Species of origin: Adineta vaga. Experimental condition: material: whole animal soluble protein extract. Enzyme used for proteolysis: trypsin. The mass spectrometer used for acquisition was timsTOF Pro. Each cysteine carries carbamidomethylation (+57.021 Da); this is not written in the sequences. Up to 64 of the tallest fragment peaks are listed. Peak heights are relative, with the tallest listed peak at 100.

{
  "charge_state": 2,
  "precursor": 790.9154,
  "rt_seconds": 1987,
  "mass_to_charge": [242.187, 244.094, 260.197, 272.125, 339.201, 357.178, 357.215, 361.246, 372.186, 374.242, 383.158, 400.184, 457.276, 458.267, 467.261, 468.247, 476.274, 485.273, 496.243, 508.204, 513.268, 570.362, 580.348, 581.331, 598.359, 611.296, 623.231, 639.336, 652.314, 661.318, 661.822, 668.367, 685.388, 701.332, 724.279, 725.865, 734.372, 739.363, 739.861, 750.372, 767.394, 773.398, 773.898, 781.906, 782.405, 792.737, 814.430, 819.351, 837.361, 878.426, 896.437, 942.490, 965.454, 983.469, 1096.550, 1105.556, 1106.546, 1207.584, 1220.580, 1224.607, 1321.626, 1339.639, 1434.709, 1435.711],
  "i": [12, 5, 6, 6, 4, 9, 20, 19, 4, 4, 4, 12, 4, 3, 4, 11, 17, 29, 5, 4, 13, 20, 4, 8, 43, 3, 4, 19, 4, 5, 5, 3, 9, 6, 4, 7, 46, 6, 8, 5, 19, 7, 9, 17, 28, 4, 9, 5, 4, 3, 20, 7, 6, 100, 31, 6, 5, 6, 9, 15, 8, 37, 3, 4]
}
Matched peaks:
260.197 y2+ +LK
361.246 y3+ +T
476.274 y4+ +D
639.336 y5+ +Y
767.394 y6+ +Q
896.437 y7+ +E
983.469 y8+ +S
1096.550 y9+ +I
1224.607 y10+ +Q
1339.639 y11+ +D
734.372 y12++ +K
242.187 b2+ +LK
357.215 b3+ +D
485.273 b4+ +Q
598.359 b5+ +I
685.388 b6+ +S
814.430 b7+ +E
942.490 b8+ +Q
1105.556 b9+ +Y
1220.580 b10+ +D
1321.626 b11+ +T
661.318 b11++
1434.709 b12+ +L
458.267 y4-H2O+
750.372 y6-NH3+
878.426 y7-H2O+
965.454 y8-H2O+
1207.584 y10-NH3+
725.865 y12-NH3++
339.201 b3-H2O+
467.261 b4-H2O+
468.247 b4-NH3+
580.348 b5-H2O+
581.331 b5-NH3+
668.367 b6-NH3+
652.314 b11-H2O++
457.276 a4+
570.362 a5+
781.906 precursor-H2O++
782.405 precursor-NH3++
244.094 int(DQ)
357.178 int(DQI)
372.186 int(KDQ)
508.204 int(SEQY)
661.822 b11++ M+1
1435.711 b12+ M+1
What it could be: {"LKDQISEQYDTLK": "99%"}
Modified residues: none; Chemical formula: C69H113N17O25; Theoretical neutral mass: 1579.8094 Da; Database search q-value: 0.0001; Precursor neutral mass: 1579.816 Da